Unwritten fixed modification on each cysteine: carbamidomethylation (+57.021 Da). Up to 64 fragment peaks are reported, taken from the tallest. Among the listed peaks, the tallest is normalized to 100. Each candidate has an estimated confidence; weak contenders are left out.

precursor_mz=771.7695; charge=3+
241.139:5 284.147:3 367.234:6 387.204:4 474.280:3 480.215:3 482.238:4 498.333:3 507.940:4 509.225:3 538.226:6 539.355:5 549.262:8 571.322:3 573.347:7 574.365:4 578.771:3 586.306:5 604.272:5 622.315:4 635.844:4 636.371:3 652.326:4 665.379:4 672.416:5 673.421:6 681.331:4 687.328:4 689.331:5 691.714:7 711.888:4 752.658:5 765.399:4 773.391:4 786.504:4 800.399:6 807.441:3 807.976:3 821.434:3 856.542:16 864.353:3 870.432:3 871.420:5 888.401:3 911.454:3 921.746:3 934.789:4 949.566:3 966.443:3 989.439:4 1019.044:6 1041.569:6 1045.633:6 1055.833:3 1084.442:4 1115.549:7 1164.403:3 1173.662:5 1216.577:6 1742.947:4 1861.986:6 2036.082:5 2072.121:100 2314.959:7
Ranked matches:
  LKPISCKDVVESTALVVWLR: 99%
Molecular formula: C105H177N27O29S; Theoretical neutral mass: 2312.2926 Da; Error: -2.6 ppm; Share of listed intensity explained: 41%; Bond coverage: 10 of 19; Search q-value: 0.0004; Protein's organism: Mus musculus; Precursor neutral mass: 2312.287 Da; Order not fixed by the main ion series: L1-K2, P3-I4, K7-V9, E11-T13, A14-L15, W18-R20
Peak assignments:
241.139 5 ?
284.147 3 ?
367.234 6 ?
387.204 4 ?
474.280 3 y3
480.215 3 ?
482.238 4 ?
498.333 3 ?
507.940 4 ?
509.225 3 ?
538.226 6 ?
539.355 5 b5
549.262 8 ?
571.322 3 ?
573.347 7 y4
574.365 4 ?
578.771 3 ?
586.306 5 ?
604.272 5 ?
622.315 4 ?
635.844 4 ?
636.371 3 ?
652.326 4 ?
665.379 4 ?
672.416 5 y5
673.421 6 ?
681.331 4 ?
687.328 4 ?
689.331 5 ?
691.714 7 ?
711.888 4 ?
752.658 5 ?
765.399 4 ?
773.391 4 ?
786.504 4 ?
800.399 6 ?
807.441 3 ?
807.976 3 y14^2
821.434 3 b15^2
856.542 16 y7
864.353 3 ?
870.432 3 ?
871.420 5 ?
888.401 3 ?
911.454 3 ?
921.746 3 ?
934.789 4 ?
949.566 3 ?
966.443 3 ?
989.439 4 ?
1019.044 6 ?
1041.569 6 b9
1045.633 6 ?
1055.833 3 ?
1084.442 4 ?
1115.549 7 ?
1164.403 3 ?
1173.662 5 y10
1216.577 6 ?
1742.947 4 ?
1861.986 6 y16
2036.082 5 ?
2072.121 100 y18
2314.959 7 ?

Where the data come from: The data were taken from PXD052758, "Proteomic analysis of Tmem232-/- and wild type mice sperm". Species: Mus musculus. Sample conditions: material: sperm from caudal epididymis; time: 8 weeks old; multiplexed genotypes: Tmem232 knockout and wild type. For digestion, trypsin was used. The spectra were recorded on timsTOF Pro. Fragments with a clear isotope pattern were recalculated as singly charged ions.